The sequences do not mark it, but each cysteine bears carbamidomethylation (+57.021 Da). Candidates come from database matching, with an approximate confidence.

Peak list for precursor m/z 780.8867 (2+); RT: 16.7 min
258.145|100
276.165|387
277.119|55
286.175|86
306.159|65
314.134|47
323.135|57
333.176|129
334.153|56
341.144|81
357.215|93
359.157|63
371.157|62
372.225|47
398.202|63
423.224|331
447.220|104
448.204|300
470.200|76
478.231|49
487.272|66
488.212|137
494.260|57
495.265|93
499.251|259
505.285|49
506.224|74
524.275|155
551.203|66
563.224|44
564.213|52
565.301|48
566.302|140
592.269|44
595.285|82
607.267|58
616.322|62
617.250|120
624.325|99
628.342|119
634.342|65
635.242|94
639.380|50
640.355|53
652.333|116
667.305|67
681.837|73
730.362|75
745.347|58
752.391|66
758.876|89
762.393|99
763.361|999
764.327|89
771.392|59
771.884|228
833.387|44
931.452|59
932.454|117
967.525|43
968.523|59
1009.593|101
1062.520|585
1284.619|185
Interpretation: TPDGKPSQDAELFR, fairly confident
Molecular formula: C67H105N19O24; Calculated monoisotopic mass: 1559.7580 Da; Explained intensity: 19%; Protein: 3-keto-5-aminohexanoate cleavage protein (MXAN_4384, Q1D466); Protein positions: 52-65; Species: Myxococcus xanthus; Measured neutral mass: 1559.759 Da
Interpreted peaks: 1062.520 = y9; 499.251 = b5; 771.884 = prec-H2O++; 624.325 = y11++; 730.362 = y13++; 681.837 = y12++; 371.157 = b4; 314.134 = b3

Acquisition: Organism of origin: Myxococcus xanthus DK 1622. Recorded for this sample: strain: DK1622 background; material: cells. Protease for the digest: trypsin. Instrument and fragmentation method: Orbitrap Exploris 480, HCD.